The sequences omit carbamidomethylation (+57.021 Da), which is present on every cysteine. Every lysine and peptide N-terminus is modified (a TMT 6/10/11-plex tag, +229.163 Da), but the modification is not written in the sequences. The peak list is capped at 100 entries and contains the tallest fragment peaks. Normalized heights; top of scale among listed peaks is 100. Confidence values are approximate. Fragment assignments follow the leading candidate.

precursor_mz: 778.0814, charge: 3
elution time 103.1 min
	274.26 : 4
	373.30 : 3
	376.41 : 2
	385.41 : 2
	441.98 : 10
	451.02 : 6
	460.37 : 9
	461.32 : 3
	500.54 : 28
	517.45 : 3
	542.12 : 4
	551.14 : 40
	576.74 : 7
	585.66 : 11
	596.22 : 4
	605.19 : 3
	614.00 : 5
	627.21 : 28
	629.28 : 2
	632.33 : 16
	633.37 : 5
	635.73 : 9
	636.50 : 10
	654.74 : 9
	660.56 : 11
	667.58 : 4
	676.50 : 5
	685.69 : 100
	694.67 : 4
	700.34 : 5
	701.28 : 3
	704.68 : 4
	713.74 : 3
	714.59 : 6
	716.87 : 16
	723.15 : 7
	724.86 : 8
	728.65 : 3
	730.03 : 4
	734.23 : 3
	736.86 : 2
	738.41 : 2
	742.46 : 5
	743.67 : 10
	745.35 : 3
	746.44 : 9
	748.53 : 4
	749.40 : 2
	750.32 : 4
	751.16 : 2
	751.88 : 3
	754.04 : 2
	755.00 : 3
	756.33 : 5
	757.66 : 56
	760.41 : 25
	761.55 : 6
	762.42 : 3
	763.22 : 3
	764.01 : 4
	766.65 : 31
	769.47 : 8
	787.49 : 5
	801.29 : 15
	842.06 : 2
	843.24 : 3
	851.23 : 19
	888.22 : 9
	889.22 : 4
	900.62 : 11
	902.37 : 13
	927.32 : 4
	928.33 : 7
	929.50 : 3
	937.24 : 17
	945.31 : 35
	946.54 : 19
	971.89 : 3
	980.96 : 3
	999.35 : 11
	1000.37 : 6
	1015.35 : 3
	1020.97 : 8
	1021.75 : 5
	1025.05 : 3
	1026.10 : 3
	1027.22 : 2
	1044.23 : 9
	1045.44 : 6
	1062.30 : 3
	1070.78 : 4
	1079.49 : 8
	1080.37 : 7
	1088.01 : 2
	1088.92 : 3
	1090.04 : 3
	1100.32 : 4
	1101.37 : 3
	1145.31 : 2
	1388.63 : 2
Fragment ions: y(2)+ (274.26), y(3)+ (373.30), y(4)+ (460.37), y(5)+ (517.45), y(6)+ (632.33), y(7)+ (760.41), y(9)+ (945.31), y(13)++ (667.58), y(14)++ (716.87), b(4)+ (629.28), b(5)+ (700.34), b(6)+ (787.49), b(7)+ (900.62), b(8)+ (999.35), b(9)++ (551.14), b(15)++ (851.23), b(17)++ (937.24), b(20)++ (1079.49), b(6)-H2O+ (769.47), b(10)-H2O++ (585.66), b(12)-H2O++ (685.69), y(18)++ or y(8)+ (888.22), y(4)+ iso1 (461.32), y(6)+ iso1 (633.37), b(5)+ iso1 (701.28), y(7)+ iso1 (761.55), b(8)+ iso1 (1000.37)
Rank 1: QEAAASLVTSTVGQQN(deam)GSVVR (confidence 95%)
Modifications: deamidation on N16
Formula: C94[13C]4H167N28[15N]O36
Monoisotopic mass: 2331.2233 Da
Mass error: -0.4 ppm
Matched intensity: 44%
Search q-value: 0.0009
Protein match: Host cell factor 1 (HCFC1, P51610)
Precursor neutral mass: 2331.222 Da

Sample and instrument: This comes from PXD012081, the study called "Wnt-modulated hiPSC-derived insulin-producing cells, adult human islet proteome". Organism of origin: Homo sapiens. Sample details: run type: fraction series; material: hiPSC-derived pancreatic endocrine cells and adult pancreatic islets (mixed in TMT pool); extract: basic pH reversed-phase peptide fraction. Digest: trypsin. Measured on Orbitrap Fusion (CID). Fragment m/z values are accurate only to about 0.5.